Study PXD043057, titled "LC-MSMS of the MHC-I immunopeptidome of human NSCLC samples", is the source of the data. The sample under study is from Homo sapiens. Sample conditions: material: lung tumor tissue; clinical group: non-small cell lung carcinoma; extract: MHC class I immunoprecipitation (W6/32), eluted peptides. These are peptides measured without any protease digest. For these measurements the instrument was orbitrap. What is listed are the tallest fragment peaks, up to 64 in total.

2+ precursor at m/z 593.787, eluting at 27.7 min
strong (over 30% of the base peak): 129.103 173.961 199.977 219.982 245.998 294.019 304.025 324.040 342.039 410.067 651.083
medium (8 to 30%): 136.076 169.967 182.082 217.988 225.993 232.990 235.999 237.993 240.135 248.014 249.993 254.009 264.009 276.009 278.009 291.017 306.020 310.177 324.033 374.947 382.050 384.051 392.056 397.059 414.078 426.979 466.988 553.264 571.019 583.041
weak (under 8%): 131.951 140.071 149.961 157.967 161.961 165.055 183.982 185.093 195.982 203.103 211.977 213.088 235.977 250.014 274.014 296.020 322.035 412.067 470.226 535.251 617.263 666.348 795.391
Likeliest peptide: KEM[Oxidation]TEIEKY, probable
PTMs: oxidation on M3
Theoretical neutral mass: 1185.5587 Da
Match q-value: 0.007
Protein match: ATP-binding cassette sub-family B member 10, mitochondrial (ABCB10, Q9NRK6)
Location: 369-377
Organism: Homo sapiens
Residues whose order the peaks leave open: K1-E7
Identified fragments: 136.076: Imm-Y | 182.082: y1 | 240.135: b2-H2O | 310.177: y2 | 617.263: b5-H2O